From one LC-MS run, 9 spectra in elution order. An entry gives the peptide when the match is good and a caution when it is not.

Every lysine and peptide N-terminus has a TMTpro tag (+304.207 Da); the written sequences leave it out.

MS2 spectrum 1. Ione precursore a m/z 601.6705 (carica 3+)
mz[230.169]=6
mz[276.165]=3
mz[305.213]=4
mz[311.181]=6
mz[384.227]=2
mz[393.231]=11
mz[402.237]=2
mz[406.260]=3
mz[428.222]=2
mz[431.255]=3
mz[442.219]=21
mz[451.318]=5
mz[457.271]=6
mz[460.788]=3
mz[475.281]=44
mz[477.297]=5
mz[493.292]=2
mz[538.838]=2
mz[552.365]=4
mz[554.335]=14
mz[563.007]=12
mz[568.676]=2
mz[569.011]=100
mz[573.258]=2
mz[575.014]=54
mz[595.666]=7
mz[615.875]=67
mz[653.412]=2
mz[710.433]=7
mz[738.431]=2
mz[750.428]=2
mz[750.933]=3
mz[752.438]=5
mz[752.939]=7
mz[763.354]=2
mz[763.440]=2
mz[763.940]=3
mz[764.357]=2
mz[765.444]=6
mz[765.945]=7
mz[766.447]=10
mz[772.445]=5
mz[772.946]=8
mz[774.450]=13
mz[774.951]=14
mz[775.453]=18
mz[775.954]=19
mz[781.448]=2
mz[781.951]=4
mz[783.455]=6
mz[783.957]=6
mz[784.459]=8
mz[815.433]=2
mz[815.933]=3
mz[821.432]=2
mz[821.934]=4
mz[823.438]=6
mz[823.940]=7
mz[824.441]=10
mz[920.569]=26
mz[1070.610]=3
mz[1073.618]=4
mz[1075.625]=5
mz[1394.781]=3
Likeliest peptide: TS(ph)PGRPLGTTK (almost certain)
Formula: C63[13C]14H134N17[15N]4O25P
Monoisotopic mass: 1801.9948 Da
Share of listed intensity explained: 50%
Cleavages seen: 8 of 10
Residues whose order the peaks leave open: P3-G4, P6-L7
Assignments:
intact tag 305.213
int PGR 311.181
b5-H3PO4^2+ 393.231
b1 406.260
b5^2+ 442.219
y1 451.318
y6^2+ 460.788
b2-H3PO4 475.281
y7^2+ 538.838
y2 552.365
prec-H3PO4^3+ 569.011
b2 573.258
prec-H2O^3+ 595.666
y9^2+ 615.875
y3 653.412
y4 710.433
y6 920.569

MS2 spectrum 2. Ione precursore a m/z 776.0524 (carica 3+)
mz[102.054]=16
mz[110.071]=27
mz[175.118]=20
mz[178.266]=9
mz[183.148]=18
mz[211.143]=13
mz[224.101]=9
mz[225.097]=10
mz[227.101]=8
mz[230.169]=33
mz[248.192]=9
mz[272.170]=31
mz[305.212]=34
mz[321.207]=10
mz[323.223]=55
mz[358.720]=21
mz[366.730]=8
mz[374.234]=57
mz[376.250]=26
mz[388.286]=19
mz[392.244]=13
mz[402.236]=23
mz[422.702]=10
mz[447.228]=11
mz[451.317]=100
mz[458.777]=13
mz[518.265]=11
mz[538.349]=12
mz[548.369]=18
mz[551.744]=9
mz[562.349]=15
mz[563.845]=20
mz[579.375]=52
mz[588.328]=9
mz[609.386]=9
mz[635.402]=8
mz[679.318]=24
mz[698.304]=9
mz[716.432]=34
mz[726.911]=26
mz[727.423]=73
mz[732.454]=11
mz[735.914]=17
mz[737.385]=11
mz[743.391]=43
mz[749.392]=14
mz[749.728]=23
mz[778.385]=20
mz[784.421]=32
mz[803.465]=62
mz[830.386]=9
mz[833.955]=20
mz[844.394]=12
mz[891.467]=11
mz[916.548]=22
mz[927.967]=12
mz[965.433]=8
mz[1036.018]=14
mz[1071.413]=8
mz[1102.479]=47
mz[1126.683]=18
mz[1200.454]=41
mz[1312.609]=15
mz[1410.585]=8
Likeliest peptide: no confident match

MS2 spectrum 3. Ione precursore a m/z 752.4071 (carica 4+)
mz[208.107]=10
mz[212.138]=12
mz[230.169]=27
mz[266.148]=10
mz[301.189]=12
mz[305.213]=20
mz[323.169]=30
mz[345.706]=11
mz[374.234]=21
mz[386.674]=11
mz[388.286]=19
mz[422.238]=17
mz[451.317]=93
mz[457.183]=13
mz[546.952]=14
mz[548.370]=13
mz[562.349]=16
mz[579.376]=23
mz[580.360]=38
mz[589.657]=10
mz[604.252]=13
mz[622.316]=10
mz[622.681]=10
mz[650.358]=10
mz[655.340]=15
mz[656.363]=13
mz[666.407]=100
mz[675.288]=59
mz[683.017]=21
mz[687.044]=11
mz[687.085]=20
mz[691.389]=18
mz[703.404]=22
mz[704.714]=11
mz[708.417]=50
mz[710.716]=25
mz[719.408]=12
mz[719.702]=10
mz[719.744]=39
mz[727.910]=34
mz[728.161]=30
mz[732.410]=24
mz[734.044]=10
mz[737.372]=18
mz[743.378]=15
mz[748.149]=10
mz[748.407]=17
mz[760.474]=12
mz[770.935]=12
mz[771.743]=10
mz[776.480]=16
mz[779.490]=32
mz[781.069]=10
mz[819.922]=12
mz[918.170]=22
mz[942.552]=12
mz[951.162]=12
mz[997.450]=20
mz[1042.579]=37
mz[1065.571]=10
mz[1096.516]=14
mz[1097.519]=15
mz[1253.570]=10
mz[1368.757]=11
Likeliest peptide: RAS(ph)YNETKPEVTYISQK (highly likely)
Formula: C112[13C]21H216N27[15N]6O42P
Monoisotopic mass: 3005.6045 Da
Share of listed intensity explained: 39%
Cleavages seen: 8 of 16
Residues whose order the peaks leave open: R1-K8, P9-E10
Assignments:
b3-H3PO4^2+ 301.189
intact tag 305.213
y1 451.317
b8^3+ 546.952
y2-NH3 562.349
y2 579.376
b10^3+ 622.316
b11^3+ 655.340
y3 666.407
prec-H3PO4^4+ 727.910
prec-H3PO4^4+ isotope 728.161
b13^3+ 743.378
prec-NH3^4+ 748.149
prec-NH3^4+ isotope 748.407
b8-H3PO4^2+ 770.935
y4 779.490
b14^3+ 781.069
b8^2+ 819.922
y5 942.552
b13-H3PO4^2+ 1065.571
y9 1368.757

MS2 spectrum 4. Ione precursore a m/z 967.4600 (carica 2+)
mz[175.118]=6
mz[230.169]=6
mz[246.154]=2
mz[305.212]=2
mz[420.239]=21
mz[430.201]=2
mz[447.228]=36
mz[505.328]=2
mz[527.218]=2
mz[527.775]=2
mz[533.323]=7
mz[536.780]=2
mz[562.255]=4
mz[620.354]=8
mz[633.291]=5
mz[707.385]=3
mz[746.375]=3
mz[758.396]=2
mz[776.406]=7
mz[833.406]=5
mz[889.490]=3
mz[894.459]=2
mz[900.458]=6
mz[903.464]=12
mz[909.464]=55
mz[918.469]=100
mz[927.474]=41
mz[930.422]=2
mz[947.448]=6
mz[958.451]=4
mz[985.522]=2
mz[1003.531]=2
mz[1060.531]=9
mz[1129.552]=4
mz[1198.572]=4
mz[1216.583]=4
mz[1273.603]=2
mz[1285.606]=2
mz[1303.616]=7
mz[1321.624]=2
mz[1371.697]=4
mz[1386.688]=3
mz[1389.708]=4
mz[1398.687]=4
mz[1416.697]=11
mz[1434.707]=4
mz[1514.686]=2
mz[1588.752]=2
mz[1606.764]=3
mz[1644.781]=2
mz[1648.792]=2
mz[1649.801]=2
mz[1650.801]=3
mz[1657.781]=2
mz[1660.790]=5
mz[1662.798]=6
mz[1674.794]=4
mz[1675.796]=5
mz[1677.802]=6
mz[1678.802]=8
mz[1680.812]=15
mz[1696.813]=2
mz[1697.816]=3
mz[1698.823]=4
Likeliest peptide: unidentified

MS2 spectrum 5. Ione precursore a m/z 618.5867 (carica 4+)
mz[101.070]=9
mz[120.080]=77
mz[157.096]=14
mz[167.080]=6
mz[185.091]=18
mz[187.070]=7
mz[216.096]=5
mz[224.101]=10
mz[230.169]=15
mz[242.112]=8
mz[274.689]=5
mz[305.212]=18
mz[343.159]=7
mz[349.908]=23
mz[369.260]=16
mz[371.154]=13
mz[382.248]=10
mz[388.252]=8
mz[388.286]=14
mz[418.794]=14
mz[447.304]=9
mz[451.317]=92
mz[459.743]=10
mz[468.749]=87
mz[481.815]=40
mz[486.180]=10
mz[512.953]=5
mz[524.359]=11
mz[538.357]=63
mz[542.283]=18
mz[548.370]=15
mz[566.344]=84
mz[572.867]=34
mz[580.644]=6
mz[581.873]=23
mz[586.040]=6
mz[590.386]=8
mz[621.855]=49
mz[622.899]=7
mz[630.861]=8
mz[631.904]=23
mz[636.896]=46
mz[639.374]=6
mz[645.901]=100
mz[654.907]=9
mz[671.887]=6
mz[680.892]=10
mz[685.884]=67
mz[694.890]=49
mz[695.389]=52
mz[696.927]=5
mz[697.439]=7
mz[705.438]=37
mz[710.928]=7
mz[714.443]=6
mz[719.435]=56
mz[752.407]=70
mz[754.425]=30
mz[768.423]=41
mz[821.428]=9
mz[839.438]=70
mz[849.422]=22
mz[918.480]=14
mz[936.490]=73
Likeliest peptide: KVGS(ph)LSQFPSGEDK (almost certain)
Formula: C88[13C]21H179N20[15N]6O35P
Monoisotopic mass: 2470.3290 Da
Share of listed intensity explained: 77%
Cleavages seen: 11 of 13
Residues whose order the peaks leave open: S4-S6
Assignments:
Imm-Q 101.070
Imm-F 120.080
int VG 157.096
int PS-H2O 167.080
int PS 185.091
int GE 187.070
int SQ 216.096
int PSG-H2O 224.101
int PSG 242.112
intact tag 305.212
b1^2+ 369.260
int PSGE 371.154
b2^2+ 418.794
b3^2+ 447.304
y1 451.317
y6-H2O^2+ 459.743
y6^2+ 468.749
b4-H3PO4^2+ 481.815
int PSGED 486.180
b5-H3PO4^2+ 538.357
y7^2+ 542.283
y2 566.344
b6-H3PO4^2+ 581.873
b6-H2O^2+ 621.855
b6^2+ 630.861
b7-H3PO4^2+ 645.901
b7-H2O^2+ 685.884
b7^2+ 694.890
y3 695.389
b8-H3PO4^2+ 719.435
y4 752.407
b8^2+ 768.423
y5-H2O 821.428
y5 839.438
y6-H2O 918.480
y6 936.490

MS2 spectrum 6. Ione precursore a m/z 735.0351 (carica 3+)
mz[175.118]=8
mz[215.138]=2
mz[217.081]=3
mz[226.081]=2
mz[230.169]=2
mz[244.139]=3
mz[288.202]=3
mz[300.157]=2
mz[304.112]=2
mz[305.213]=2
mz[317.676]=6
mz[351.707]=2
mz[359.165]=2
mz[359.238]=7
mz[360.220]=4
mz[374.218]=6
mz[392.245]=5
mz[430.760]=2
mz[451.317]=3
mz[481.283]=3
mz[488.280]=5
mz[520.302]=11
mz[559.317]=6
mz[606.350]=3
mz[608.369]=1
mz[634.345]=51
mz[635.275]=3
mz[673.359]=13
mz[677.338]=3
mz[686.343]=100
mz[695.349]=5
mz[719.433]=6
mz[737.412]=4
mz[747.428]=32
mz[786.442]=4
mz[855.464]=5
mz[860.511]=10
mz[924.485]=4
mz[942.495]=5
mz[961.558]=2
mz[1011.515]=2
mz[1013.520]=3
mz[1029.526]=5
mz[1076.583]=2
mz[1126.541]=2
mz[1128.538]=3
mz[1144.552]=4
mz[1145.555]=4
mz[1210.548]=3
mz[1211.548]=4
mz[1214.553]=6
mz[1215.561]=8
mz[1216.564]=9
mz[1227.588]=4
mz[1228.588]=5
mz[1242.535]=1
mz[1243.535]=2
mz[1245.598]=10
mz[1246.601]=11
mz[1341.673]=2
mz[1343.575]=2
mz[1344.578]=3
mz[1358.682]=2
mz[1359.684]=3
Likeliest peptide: SQNIITDSSS(ph)LNAEAIR (highly likely) / SQNIITDSS(ph)SLNAEAIR (less likely)
Formula: C82[13C]7H153N24[15N]2O36P
Monoisotopic mass: 2202.0854 Da
Share of listed intensity explained: 52%
Cleavages seen: 14 of 16
Residues whose order the peaks leave open: S8-S10
Assignments (best match):
y1 175.118
int IT 215.138
int TD 217.081
y2 288.202
int TDS 304.112
intact tag 305.213
y3 359.238
b1 392.245
y4 488.280
b2 520.302
y5 559.317
a3 606.350
b3 634.345
y6 673.359
a4 719.433
b4 747.428
y7 786.442
y8-H3PO4 855.464
b5 860.511
y9-H3PO4 942.495
b6 961.558
y10-H3PO4 1029.526
b7 1076.583
y11-H3PO4 1144.552
y11-H3PO4 isotope 1145.555
y11 1242.535
y11 isotope 1243.535
y12-H3PO4 1245.598
y12-H3PO4 isotope 1246.601
y12 1343.575
y12 isotope 1344.578
y13-H3PO4 1358.682

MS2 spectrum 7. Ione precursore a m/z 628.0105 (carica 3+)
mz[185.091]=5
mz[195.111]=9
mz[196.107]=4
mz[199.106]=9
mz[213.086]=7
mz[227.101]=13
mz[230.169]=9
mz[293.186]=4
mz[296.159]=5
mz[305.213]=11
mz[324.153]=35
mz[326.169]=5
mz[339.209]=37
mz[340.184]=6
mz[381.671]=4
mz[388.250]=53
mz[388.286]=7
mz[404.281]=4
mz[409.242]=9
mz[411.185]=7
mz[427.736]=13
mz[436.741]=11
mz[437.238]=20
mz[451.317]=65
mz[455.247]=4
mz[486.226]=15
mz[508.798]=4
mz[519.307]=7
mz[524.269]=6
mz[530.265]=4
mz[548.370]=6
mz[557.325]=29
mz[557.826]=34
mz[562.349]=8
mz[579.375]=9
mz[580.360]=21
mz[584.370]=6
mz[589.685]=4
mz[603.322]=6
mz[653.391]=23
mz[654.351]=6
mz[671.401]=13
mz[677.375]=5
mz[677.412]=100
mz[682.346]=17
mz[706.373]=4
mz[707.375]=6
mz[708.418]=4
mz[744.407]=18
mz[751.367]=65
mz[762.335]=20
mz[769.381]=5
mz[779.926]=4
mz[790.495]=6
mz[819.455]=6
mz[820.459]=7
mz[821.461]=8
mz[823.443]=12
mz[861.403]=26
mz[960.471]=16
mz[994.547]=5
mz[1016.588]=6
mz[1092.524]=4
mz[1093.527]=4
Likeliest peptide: T(ph)PVSPPELPEK (almost certain)
Formula: C70[13C]14H139N14[15N]4O27P
Monoisotopic mass: 1881.0146 Da
Share of listed intensity explained: 63%
Cleavages seen: 8 of 10
Residues whose order the peaks leave open: P2-V3, P6-E7
Assignments:
int SP 185.091
int PP 195.111
int PE-CO 199.106
int PE 227.101
intact tag 305.213
int PPE 324.153
y3^2+ 339.209
int PEL 340.184
int SPPE 411.185
int PPEL 437.238
y1 451.317
b1 486.226
y6^2+ 508.798
y7^2+ 557.325
y7^2+ isotope 557.826
y2-H2O 562.349
y2 580.360
b3-H3PO4 584.370
a3 654.351
b4-H3PO4 671.401
y3 677.412
b3 682.346
b4-H2O 751.367
b4 769.381
y4 790.495
b7-H3PO4 994.547
y6 1016.588
b7 1092.524
b7 isotope 1093.527

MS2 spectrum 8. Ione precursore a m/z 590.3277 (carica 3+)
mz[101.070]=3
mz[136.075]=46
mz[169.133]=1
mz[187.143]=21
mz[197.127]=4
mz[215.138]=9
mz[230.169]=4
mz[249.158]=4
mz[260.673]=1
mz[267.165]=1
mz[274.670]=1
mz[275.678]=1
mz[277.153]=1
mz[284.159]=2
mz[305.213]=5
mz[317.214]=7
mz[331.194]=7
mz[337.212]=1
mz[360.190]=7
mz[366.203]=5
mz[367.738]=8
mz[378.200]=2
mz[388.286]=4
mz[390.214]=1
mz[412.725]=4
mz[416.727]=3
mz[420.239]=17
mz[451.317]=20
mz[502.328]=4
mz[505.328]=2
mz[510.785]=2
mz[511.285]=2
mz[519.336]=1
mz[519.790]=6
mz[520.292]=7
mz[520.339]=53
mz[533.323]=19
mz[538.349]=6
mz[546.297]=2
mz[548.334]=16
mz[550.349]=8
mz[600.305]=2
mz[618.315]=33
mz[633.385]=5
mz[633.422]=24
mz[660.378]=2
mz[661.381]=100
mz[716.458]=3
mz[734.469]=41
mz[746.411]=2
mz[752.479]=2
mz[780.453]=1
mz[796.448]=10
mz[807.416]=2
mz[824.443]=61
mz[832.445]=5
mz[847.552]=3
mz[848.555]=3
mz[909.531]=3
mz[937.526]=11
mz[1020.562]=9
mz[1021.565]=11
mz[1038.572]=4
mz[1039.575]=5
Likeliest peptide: DLQYITIS(ph)K (almost certain)
Formula: C65[13C]14H132N13[15N]4O25P
Monoisotopic mass: 1767.9669 Da
Share of listed intensity explained: 86%
Cleavages seen: 8 of 8
Residues whose order the peaks leave open: none
Assignments:
Imm-Q 101.070
Imm-Y 136.075
int IT-CO 187.143
int IT-H2O 197.127
int IT 215.138
int YI-CO 249.158
y2-H3PO4^2+ 260.673
int YI 277.153
intact tag 305.213
y3-H3PO4^2+ 317.214
int YIT-H2O 360.190
y3^2+ 366.203
y4-H3PO4^2+ 367.738
int YIT 378.200
y4^2+ 416.727
b1 420.239
y1 451.317
a2 505.328
y2-H3PO4 520.339
b2 533.323
y2-H2O 600.305
y2 618.315
a3 633.385
y3-H3PO4 633.422
b3 661.381
y4-H3PO4 734.469
a4 796.448
b4-NH3 807.416
b4 824.443
y4 832.445
y5-H3PO4 847.552
y5-H3PO4 isotope 848.555
a5 909.531
b5 937.526
b6-H2O 1020.562
b6-H2O isotope 1021.565
b6 1038.572
b6 isotope 1039.575

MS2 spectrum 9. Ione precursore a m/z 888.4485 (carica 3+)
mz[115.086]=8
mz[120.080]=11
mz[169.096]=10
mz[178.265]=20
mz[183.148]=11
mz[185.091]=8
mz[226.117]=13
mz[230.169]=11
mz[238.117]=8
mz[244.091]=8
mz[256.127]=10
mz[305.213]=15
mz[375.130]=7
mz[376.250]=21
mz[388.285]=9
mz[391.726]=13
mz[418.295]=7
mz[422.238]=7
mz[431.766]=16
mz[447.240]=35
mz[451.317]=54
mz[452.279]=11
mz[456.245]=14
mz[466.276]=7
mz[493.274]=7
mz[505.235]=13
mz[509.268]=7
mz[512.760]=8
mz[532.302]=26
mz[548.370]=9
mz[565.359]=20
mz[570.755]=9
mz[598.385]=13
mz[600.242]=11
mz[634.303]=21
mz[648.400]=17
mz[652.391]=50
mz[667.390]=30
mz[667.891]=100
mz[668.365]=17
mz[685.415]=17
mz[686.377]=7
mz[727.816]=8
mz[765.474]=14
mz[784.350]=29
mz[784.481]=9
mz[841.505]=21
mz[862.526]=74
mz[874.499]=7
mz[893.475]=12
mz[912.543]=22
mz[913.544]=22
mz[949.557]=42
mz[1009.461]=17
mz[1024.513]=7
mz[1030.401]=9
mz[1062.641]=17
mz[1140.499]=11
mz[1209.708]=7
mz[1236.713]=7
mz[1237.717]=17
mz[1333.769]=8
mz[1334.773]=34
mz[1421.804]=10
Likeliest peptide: ASS(ph)PGPQMQDAFLSPLSNK (highly likely) / AS(ph)SPGPQMQDAFLSPLSNK (less likely)
Formula: C101[13C]14H186N25[15N]4O38PS
Monoisotopic mass: 2662.3323 Da
Share of listed intensity explained: 41%
Cleavages seen: 12 of 18
Residues whose order the peaks leave open: S2-G5, P6-Q7, Q9-A11
Assignments (best match):
Imm-F 120.080
intact tag 305.213
int MQD 375.130
b1 376.250
y5^2+ 431.766
y1 451.317
y6-H2O^2+ 466.276
b3-H3PO4 532.302
y2 565.359
int PQMQD 600.242
y3 652.391
b5-H3PO4 686.377
y4 765.474
b5 784.350
y5 862.526
y6 949.557
b7 1009.461
y7 1062.641
b8 1140.499
y8 1209.708

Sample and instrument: Phosphoproteomics runs (pSer/pThr/pTyr) of TMT-labelled multiplexed samples, acquired in several TMT batches, each fractionated before LC-MS. The protease used was trypsin. The fragmentation method was HCD.